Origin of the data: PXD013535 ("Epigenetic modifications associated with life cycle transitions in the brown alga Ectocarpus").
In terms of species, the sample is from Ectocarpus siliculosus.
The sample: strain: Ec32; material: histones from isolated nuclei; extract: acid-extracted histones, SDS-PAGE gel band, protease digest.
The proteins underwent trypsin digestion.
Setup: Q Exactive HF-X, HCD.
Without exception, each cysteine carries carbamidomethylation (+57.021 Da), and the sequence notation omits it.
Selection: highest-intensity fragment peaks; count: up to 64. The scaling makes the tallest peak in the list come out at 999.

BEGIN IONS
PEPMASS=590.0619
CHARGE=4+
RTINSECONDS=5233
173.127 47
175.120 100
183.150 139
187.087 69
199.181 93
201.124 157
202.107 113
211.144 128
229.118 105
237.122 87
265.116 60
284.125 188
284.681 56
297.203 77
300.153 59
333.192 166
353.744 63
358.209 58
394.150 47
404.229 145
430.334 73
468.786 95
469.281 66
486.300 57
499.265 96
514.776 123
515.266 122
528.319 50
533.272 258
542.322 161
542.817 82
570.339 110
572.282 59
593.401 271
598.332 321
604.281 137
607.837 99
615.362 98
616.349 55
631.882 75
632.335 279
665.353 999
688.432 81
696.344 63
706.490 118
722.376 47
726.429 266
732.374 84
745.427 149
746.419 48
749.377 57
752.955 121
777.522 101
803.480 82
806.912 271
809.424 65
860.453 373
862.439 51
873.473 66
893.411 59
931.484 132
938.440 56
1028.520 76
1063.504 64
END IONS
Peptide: RDGGLVKPLFMDPADLVEAWK
Assignment confidence: very high
Runners-up: none
Chemical formula: C108H169N27O30S; Calculated mass: 2356.2249 Da; Backbone bonds with an ion: 14 of 20; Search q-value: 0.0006; Protein match: Tic22-like (Esi_0371_0006, D7FZH1); Protein's organism: Ectocarpus siliculosus; Residues whose order the peaks leave open: R1-L5, P8-L9, W20-K21
Peaks accounted for:
183.150 → PL-CO internal
201.124 → DL-CO internal
211.144 → PL internal
229.118 → DL internal
284.125 → DPA internal
300.153 → ADL internal
333.192 → y2
404.229 → y3
468.786 → b9++
499.265 → b5
514.776 → y9++
515.266 → y4-H2O
533.272 → y4
542.322 → b10++
570.339 → a6
572.282 → y10++
598.332 → b6
604.281 → PLFMD internal
607.837 → b11++
632.335 → y5
665.353 → b12++
726.429 → b7
745.427 → y6
806.912 → b15++
860.453 → y7
931.484 → y8